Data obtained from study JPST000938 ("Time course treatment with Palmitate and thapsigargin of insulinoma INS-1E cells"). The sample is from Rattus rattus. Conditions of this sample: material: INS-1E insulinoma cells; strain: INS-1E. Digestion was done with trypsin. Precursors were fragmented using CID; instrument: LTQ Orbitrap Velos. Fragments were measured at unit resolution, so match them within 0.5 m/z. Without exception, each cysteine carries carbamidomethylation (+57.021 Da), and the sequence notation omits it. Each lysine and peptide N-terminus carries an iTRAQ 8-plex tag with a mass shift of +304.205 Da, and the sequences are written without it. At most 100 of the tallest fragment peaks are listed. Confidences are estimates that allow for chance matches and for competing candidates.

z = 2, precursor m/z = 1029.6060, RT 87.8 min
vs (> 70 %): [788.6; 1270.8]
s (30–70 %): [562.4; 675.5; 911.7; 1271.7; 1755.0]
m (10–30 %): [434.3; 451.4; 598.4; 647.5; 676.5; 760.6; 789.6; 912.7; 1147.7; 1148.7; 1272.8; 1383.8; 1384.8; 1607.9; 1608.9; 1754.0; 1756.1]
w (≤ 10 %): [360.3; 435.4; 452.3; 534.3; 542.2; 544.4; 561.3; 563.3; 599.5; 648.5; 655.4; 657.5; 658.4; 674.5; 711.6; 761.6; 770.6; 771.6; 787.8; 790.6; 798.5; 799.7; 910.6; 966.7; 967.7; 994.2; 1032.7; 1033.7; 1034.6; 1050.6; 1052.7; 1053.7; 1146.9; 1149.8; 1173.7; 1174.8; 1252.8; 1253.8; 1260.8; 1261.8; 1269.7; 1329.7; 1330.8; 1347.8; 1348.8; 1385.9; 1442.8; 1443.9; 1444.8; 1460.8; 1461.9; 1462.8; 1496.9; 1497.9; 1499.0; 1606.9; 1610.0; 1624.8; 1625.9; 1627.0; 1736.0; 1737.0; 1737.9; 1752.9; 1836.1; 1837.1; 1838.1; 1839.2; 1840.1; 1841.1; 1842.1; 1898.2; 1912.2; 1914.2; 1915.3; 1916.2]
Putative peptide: EQLLPFDLSIFK
Est. probability: 0.99
Modifications: only the fixed ones
Formula: C84[13C]14H156N20[15N]2O25
Calculated mass: 2057.2022 Da
Error: -2.3 ppm
Matched intensity: 73%
Cleavages seen: 11 of 11
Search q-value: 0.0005
What each peak is: 788.6 b4 | 1270.8 y8 | 1271.7 y8 13C | 675.5 b3 | 562.4 b2 | 911.7 y5 | 789.6 b4 13C | 1147.7 b7 | 434.3 b1 | 1383.8 y9 | 1148.7 b7 13C | 1607.9 b11 | 647.5 a3 | 676.5 b3 13C | 598.4 y2 | 451.4 y1 | 760.6 a4 | 912.7 y5 13C | 1608.9 b11 13C | 1384.8 y9 13C | 798.5 y4 | 563.3 b2 13C | 1260.8 b8 | 1443.9 b10-NH3 | 1442.8 b10-H2O | 1496.9 y10 | 1329.7 b9-H2O | 1497.9 y10 13C | 1252.8 y8-H2O | 711.6 y3 | 1347.8 b9 | 1261.8 b8 13C | 657.5 b3-H2O | 1173.7 y7 | 1460.8 b10 | 1461.9 b10 13C | 435.4 b1 13C | 534.3 a2 | 599.5 y2 13C | 452.3 y1 13C | 799.7 y4 13C | 771.6 b4-NH3 | 1444.8 b10-NH3 13C | 1032.7 b6 | 770.6 b4-H2O | 1348.8 b9 13C | 1174.8 y7 13C | 544.4 b2-H2O